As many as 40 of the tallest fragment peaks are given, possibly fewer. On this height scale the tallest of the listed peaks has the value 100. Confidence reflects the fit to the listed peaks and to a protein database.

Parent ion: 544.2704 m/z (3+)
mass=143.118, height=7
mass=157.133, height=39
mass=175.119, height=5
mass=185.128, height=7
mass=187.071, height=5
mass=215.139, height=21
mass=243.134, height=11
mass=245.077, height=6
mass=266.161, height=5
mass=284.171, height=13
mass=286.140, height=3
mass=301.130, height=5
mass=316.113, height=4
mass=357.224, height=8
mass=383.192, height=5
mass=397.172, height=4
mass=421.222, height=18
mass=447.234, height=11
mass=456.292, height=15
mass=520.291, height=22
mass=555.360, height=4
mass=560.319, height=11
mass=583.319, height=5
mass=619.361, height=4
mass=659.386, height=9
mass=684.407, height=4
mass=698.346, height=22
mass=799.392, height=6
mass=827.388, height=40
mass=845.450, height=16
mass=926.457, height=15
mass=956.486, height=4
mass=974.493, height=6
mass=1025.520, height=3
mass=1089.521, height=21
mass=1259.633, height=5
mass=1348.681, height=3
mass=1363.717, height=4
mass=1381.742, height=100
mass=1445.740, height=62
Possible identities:
1) IEEGIDEGEVLYHK	confident, 99%
Monoisotopic mass: 1629.7886 Da | Precursor error: +0.5 ppm | Share of listed intensity explained: 25% | Backbone bonds with an ion: 9 of 13 | Protein: Brix domain-containing protein (lpd-6, O44991) | Residues: 319-332 | Organism: Caenorhabditis elegans | Measured neutral mass: 1629.789 Da
Fragment ions:
a2 215.139
b2 243.134
y2-H2O 266.161
y2 284.171
internal GID 286.140
internal EEG 316.113
y3 447.234
y4 560.319
y5 659.386
y7 845.450
y8-H2O 956.486
y8 974.493
y9 1089.521
y11 1259.633

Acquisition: The biological source of the sample is Caenorhabditis elegans. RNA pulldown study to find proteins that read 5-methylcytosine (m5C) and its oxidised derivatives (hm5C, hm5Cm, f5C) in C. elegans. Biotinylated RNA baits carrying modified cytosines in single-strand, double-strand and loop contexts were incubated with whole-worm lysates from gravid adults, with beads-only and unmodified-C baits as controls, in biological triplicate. Sample conditions: material: whole worm lysate, RNA bait pulldown; time: gravid adult; medium: NGM plates with E. coli HB101. Proteolysis was carried out with trypsin. Which instrument? Q Exactive. Processing: isotope clusters collapsed and converted to charge 1; other peaks left as measured.